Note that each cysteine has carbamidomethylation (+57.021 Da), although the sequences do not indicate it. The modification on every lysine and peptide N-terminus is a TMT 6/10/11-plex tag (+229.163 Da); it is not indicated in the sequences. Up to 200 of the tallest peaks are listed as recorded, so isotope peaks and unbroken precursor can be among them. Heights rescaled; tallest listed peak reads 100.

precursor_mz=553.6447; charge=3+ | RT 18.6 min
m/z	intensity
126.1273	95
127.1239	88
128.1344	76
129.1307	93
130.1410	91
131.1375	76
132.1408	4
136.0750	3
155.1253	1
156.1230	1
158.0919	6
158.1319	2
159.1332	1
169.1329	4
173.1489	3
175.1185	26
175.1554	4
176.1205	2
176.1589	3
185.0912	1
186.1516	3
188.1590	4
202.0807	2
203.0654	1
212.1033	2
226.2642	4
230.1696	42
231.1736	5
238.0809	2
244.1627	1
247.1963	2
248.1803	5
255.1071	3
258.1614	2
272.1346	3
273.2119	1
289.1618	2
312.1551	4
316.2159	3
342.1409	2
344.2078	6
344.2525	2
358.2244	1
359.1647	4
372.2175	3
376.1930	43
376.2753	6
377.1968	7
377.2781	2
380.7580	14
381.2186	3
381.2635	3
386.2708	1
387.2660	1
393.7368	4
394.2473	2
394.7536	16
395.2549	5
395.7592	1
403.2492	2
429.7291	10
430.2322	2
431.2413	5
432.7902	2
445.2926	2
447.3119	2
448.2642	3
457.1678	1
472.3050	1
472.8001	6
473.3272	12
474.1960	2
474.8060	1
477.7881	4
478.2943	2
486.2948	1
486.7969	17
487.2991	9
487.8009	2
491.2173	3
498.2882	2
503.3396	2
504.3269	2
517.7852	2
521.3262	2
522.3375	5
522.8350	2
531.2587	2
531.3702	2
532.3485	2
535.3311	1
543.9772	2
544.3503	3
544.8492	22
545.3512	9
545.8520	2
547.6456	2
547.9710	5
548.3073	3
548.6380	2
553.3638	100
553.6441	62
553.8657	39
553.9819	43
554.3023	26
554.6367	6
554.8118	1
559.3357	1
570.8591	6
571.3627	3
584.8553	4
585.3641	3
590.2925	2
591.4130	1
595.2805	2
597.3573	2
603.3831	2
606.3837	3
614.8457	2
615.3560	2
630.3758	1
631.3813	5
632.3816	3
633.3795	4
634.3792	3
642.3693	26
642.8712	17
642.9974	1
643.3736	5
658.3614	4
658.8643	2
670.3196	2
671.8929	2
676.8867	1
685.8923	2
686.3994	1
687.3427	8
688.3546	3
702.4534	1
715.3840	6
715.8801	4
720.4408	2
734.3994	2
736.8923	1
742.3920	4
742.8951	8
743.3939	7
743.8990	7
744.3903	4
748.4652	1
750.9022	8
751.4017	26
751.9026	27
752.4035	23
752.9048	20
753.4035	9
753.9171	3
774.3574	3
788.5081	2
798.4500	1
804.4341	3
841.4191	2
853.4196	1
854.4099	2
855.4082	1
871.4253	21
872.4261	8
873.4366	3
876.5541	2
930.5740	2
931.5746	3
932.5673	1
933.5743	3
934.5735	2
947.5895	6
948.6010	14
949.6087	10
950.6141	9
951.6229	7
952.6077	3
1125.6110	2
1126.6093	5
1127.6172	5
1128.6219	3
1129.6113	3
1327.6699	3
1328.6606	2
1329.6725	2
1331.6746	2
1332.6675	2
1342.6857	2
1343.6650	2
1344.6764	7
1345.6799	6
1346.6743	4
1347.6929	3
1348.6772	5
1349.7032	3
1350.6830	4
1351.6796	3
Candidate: NSKPSPVDSNR
Probability correct: 99%
Mods: only the fixed ones
Theoretical neutral mass: 1657.9153 Da
Precursor mass error: -1.8 ppm
Intensity explained: 58%
Backbone bonds with an ion: 9 of 10
Protein match: Partitioning defective 3 homolog (PARD3, Q8TEW0)
Precursor neutral mass: 1657.912 Da
Order not shown by the fragments: P4-S5
What each peak is:
tag reporter	126.13
tag reporter	129.13
tag reporter	130.14
tag reporter	127.12
tag reporter	131.14
tag reporter	128.13
p+++	553.64
p+++ isotope	553.98
y3+	376.19
tag ion	230.17
b8++	642.37
y1+	175.12
y8+	871.43
b8++ isotope	642.87
b5++	486.80
b3++	394.75
b5++ isotope	487.30
y6+	687.34
y8+ isotope	872.43
y3+ isotope	377.20
y1-NH3+	158.09
b1+	344.21
b3++ isotope	395.25
b8++ 2nd isotope	643.37
p-NH3+++	547.97
tag ion isotope	231.17
b2+	431.24
y3-NH3+	359.16
b7++	584.86
b5-H2O++	477.79
y10++	658.36
tag reporter isotope	132.14
int PVD	312.16
y4+	491.22
a1+	316.22
y2-NH3+	272.13
p-NH3+++ isotope	548.31
y8+ 2nd isotope	873.44
b9++	685.89
y10++ isotope	658.86
b5-H2O++ isotope	478.29
y2+	289.16
y1+ isotope	176.12
p-NH3+++ 2nd isotope	548.64
b3+	788.51
y8-NH3+	854.41
p-H2O+++	547.65
b10-NH3++	734.40
b5++ 2nd isotope	487.80
y6-NH3+	670.32
a2+	403.25
y4-NH3+	474.20
y9++	614.85
y5+	590.29
b9++ isotope	686.40
b9-H2O++	676.89
b6++	535.33
y8-NH3+ isotope	855.41
b3++ 2nd isotope	395.76
y8-H2O+	853.42

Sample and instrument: The sample was sourced from Homo sapiens. Proteolysis was carried out with trypsin. How were the spectra acquired? On Orbitrap Fusion, using HCD.